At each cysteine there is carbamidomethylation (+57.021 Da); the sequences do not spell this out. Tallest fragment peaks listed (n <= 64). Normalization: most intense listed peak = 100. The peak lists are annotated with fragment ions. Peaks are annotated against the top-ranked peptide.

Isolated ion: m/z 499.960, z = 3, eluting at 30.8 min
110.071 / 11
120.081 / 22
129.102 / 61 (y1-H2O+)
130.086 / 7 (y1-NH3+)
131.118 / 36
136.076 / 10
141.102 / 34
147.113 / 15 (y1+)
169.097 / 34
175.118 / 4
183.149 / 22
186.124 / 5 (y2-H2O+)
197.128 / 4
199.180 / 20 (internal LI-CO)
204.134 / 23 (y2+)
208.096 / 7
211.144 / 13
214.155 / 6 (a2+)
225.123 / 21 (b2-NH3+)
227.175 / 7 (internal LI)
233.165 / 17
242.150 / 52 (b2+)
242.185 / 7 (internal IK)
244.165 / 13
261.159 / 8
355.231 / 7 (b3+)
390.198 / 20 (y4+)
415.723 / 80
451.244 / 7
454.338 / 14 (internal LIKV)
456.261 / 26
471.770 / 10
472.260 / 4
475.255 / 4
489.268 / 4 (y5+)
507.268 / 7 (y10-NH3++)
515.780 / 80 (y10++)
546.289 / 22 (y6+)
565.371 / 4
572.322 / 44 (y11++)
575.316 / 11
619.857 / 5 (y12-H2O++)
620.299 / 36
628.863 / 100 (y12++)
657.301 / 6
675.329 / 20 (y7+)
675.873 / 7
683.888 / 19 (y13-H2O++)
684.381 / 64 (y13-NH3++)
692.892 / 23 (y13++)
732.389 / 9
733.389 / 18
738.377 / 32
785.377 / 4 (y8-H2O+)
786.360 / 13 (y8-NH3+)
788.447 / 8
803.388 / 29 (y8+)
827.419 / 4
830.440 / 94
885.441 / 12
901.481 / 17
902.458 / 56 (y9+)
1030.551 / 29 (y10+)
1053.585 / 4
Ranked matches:
- LQLIKVQEGVGEGK - very strong, 99%
PTMs: none
Cleavages seen: 12 of 13
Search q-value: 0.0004
Residues whose order the peaks leave open: G11-E12

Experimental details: The sample: run type: standard; material: synthetic tryptic peptide pool. Tandem mass spectra were obtained on Orbitrap Fusion ETD by means of HCD fragmentation. The sample consists of synthetic peptides.